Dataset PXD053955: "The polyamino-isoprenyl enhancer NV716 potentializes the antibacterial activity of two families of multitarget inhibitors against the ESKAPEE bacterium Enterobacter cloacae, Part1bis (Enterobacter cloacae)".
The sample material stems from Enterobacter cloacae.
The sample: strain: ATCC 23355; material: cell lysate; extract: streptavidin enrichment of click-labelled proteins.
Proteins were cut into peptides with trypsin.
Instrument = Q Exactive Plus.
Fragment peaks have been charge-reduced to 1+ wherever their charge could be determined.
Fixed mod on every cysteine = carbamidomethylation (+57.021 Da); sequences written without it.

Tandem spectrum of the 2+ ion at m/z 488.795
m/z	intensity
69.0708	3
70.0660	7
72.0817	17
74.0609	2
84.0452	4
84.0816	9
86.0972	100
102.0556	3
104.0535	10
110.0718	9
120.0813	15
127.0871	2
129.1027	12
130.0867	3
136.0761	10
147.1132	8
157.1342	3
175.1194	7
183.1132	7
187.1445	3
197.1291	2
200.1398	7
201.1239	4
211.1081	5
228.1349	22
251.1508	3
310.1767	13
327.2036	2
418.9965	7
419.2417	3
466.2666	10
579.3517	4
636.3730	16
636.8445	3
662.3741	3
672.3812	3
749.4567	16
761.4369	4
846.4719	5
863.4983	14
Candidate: INLGIGVYK (confidence 99%)
Modified residues: none
Chemical formula: C46H77N11O12
Intensity explained: 72%
Bond coverage: 7 of 8
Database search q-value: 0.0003
Neutral mass: 975.575 Da
Fragment matches:
72.08  imm(V)
84.08  imm(K-NH3)
86.10  imm(L/I)
129.10  y1-H2O
130.09  y1-NH3
136.08  imm(Y)
147.11  y1
200.14  a2
211.11  b2-NH3
228.13  b2
310.18  y2
327.20  internal GIGV
466.27  y4
579.35  y5
636.37  y6
749.46  y7
846.47  y8-NH3
863.50  y8